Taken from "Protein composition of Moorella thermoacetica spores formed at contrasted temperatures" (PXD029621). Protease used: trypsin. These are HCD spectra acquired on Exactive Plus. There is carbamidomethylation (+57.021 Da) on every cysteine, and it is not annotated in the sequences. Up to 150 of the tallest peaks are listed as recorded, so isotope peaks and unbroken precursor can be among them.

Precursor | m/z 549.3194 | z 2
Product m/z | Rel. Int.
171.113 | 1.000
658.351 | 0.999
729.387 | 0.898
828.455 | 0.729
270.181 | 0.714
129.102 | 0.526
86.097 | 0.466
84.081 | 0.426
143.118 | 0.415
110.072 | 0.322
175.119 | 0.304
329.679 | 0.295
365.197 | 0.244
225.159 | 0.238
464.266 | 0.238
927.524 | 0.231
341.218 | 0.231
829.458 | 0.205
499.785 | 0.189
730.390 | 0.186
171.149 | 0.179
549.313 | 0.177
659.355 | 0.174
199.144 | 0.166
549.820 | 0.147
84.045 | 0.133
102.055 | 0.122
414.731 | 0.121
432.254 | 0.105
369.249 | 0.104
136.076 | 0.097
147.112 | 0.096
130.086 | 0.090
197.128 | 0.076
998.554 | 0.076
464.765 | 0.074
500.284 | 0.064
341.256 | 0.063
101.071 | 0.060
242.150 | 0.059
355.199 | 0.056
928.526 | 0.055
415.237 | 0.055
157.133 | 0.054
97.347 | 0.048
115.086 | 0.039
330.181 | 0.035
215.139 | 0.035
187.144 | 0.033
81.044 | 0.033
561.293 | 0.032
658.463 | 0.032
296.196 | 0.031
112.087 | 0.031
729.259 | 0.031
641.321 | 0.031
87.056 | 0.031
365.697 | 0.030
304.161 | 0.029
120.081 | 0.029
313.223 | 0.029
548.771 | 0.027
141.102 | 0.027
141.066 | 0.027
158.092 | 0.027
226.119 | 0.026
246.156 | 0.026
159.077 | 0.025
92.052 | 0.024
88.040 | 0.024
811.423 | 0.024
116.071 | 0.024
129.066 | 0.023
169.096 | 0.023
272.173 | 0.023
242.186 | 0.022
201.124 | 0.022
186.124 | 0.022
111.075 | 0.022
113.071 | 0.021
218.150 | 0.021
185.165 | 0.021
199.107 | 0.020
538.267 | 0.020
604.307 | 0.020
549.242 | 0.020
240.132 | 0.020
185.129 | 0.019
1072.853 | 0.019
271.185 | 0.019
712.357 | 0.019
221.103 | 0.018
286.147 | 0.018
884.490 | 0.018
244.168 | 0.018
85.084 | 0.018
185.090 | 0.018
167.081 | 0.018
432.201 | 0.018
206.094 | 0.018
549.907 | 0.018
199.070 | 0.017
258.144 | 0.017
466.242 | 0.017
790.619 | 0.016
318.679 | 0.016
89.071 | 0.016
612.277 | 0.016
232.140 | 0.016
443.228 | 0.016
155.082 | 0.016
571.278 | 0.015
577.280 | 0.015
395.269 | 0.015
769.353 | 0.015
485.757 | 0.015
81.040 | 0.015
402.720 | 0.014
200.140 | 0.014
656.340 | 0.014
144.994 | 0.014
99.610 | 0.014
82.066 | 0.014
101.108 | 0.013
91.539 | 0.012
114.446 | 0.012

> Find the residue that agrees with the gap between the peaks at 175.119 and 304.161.
Taking the difference yields 129.042, in agreement with glutamate (E), residue mass 129.043.

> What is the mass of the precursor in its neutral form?
1096.624 Da [(m/z − 1.00728) × 2].

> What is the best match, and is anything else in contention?
VAVVAPEKER
Match probability: 99%
Runners-up: n/a

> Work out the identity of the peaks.
84.045 [imm. E-18]; 84.081 [imm. K-17]; 85.084 [imm. K-17 13C]; 101.108 [imm. K]; 102.055 [imm. E]; 112.087 [imm. R-17]; 141.102 [internal AP-28]; 143.118 [a(2)]; 158.092 [y(1)-17]; 169.096 [internal AP]; 171.113 [b(2)]; 171.149 [internal VV-28]; 175.119 [y(1)]; 199.144 [internal VV]; 240.132 [internal EK-18]; 242.186 [a(3)]; 258.144 [internal EK]; 270.181 [b(3)]; 271.185 [b(3) 13C]; 286.147 [y(2)-18]; 304.161 [y(2)]; 329.679 [y(5)(2+)]; 330.181 [y(5)(2+) 13C]; 341.218 [internal AVVA]; 341.256 [a(4)]; 355.199 [internal PEK]; 365.197 [y(6)(2+)]; 365.697 [y(6)(2+) 13C]; 369.249 [b(4)]; 414.731 [y(7)(2+)]; 432.254 [y(3)]; 464.266 [y(8)(2+)]; 464.765 [y(8)(2+) 13C]; 499.785 [y(9)(2+)]; 500.284 [y(9)(2+) 13C]; 561.293 [y(4)]; 641.321 [y(5)-17]; 658.351 [y(5)]; 659.355 [y(5) 13C]; 712.357 [y(6)-17]; 729.387 [y(6)]; 730.390 [y(6) 13C]; 811.423 [y(7)-17]; 828.455 [y(7)]; 829.458 [y(7) 13C]; 927.524 [y(8)]; 928.526 [y(8) 13C]; 998.554 [y(9)]

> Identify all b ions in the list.
b2, b3 and b4.

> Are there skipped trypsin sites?
1 missed, following K8.

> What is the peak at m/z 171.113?
The m/z 171.113 peak is b(2), meaning the first 2 residues (VA), charge 1+.

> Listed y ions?
y1, y2, y3, y4, y5, y6, y7, y8 and y9.